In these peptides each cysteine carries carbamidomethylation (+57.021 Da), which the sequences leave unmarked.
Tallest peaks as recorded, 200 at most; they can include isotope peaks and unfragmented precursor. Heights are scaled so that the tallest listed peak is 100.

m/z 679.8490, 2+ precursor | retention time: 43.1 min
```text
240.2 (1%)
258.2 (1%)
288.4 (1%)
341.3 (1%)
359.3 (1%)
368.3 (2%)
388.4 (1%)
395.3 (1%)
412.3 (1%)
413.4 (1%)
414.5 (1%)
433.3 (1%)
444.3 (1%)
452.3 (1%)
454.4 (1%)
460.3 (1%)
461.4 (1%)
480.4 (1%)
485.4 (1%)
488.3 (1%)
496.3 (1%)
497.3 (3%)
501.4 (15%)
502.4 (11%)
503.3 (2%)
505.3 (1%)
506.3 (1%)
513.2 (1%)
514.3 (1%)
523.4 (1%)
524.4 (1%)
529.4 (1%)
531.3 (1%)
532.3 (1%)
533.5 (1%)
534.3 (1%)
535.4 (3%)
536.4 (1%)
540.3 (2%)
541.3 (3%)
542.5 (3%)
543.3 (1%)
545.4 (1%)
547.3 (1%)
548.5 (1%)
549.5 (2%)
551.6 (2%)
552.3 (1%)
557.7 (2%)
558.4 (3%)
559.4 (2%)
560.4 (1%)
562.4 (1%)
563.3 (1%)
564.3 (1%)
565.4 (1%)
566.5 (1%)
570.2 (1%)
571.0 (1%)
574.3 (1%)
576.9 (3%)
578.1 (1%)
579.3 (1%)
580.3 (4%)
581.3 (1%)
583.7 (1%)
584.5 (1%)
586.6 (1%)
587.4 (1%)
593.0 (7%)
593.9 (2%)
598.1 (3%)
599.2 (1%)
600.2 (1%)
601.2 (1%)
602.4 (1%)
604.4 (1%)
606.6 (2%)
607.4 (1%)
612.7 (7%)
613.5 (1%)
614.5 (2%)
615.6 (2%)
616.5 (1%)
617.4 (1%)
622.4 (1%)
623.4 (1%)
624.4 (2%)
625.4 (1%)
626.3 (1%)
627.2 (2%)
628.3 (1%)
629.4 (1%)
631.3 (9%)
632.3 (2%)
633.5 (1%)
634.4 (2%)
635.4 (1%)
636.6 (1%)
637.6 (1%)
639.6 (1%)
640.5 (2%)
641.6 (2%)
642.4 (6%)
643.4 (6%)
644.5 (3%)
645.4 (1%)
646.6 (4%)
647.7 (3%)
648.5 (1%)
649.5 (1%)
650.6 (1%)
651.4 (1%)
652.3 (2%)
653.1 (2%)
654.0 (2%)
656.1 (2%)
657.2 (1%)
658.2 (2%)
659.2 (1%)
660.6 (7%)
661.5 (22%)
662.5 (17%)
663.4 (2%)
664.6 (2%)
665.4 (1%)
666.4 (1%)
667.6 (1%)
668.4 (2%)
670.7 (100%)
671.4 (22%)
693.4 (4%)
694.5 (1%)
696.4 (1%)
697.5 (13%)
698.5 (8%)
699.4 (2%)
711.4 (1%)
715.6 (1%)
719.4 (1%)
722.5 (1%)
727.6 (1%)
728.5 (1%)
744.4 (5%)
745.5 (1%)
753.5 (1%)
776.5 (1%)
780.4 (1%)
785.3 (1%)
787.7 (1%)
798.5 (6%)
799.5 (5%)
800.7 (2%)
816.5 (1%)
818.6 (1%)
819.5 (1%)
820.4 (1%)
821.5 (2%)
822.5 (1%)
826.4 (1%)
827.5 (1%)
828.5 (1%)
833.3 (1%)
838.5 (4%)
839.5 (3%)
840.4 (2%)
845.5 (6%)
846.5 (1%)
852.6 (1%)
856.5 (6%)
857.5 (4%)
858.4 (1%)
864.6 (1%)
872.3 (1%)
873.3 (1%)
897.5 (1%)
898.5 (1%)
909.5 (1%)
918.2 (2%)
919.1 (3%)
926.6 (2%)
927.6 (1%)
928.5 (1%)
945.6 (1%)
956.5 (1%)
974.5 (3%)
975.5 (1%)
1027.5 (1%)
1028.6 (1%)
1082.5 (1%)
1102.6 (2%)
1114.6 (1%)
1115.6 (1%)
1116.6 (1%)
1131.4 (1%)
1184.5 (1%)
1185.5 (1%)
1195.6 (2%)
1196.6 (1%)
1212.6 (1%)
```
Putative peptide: QQQETLENQLK, 99%
Formula: C56H95N17O22
Precursor mass error: -0.2 ppm
Matched intensity: 30%
Backbone bonds with an ion: 6 of 10
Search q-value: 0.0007
Organism: Magallana gigas
Residues the ladder does not order: N8-K11
Assignments: parent-H2O++ 670.7, y4+ 502.4, y5+ 631.3, y7+ 845.5, y6+ 744.4, b7+ 857.5, b4-NH3+ 497.3, y8+ 974.5, b3-NH3+ 368.3, y5+ iso1 632.3, y9+ 1102.6, y4+ iso1 503.3, y7+ iso1 846.5, b7+ iso1 858.4, y6+ iso1 745.5, y8+ iso1 975.5

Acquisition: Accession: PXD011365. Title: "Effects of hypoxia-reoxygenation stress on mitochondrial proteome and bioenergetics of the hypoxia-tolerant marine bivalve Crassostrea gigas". In terms of species, the sample is from Magallana gigas. Gill mitochondria isolated; total proteins separated by 1D PAGE and in-gel trypsin digested (LTQ Orbitrap Classic), or phosphoproteins enriched with Pro-Q Diamond, short 1D PAGE cleanup, in-gel digestion, StageTips; C18 nanoLC, data-dependent CID MS/MS on LTQ Orbitrap Velos. Sample conditions: material: gill mitochondria; extract: phosphoprotein-enriched mitochondrial proteins. Peptides were generated by digestion with trypsin. Precursor fragmentation: CID. Fragment m/z values are accurate only to about 0.5.